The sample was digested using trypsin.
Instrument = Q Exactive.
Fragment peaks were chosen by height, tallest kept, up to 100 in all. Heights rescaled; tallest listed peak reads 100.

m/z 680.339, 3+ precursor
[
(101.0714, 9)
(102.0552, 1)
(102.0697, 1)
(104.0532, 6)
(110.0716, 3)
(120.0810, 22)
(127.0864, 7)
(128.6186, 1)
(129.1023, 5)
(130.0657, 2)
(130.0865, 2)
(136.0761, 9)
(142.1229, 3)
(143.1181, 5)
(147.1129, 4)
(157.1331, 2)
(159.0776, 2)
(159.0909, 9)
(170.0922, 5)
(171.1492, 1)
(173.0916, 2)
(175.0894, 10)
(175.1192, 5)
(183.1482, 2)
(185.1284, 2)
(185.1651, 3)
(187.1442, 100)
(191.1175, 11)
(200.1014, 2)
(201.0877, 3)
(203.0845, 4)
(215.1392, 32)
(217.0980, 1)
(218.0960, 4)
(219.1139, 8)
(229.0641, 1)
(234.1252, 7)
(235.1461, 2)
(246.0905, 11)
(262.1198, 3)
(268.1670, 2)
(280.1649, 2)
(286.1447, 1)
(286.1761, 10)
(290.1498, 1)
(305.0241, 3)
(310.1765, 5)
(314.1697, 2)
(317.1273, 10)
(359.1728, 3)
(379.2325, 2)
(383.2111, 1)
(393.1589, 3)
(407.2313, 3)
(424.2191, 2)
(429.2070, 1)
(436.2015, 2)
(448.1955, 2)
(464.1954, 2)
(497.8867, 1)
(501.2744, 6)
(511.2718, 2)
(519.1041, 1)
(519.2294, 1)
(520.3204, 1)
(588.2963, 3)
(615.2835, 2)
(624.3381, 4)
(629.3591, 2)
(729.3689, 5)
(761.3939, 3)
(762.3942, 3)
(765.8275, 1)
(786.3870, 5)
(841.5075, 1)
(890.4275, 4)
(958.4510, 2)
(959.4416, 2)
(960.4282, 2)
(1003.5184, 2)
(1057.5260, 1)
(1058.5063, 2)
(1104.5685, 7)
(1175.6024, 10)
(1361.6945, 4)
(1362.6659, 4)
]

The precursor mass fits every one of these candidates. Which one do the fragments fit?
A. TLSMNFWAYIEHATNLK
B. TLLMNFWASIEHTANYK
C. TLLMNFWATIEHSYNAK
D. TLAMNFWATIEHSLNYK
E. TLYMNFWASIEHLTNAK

Result: D, TLAMNFWATIEHSLNYK. Matches among the b and y ions: 3 for A, 4 for B, 3 for C, 11 for D and 2 for E.

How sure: very high
Peak annotations:
* 102.0552 = Imm-E
* 104.0532 = Imm-M
* 110.0716 = Imm-H
* 120.0810 = Imm-F
* 129.1023 = y1-H2O
* 130.0865 = y1-NH3
* 136.0761 = Imm-Y
* 147.1129 = y1
* 157.1331 = LA-CO internal
* 159.0909 = Imm-W
* 173.0916 = AT internal
* 175.0894 = AM-CO internal
* 185.1284 = LA internal
* 187.1442 = a2
* 203.0845 = AM internal
* 215.1392 = b2
* 218.0960 = MN-CO internal
* 234.1252 = NF-CO internal
* 246.0905 = MN internal
* 262.1198 = NF internal
* 268.1670 = b3-H2O
* 286.1761 = b3
* 310.1765 = y2
* 317.1273 = AMN internal
* 359.1728 = WAT internal
* 393.1589 = MNF internal
* 424.2191 = y3
* 448.1955 = NFW internal
* 464.1954 = AMNF internal
* 624.3381 = y5
* 761.3939 = y6
* 1003.5184 = y8
* 1104.5685 = y9
* 1175.6024 = y10
* 1361.6945 = y11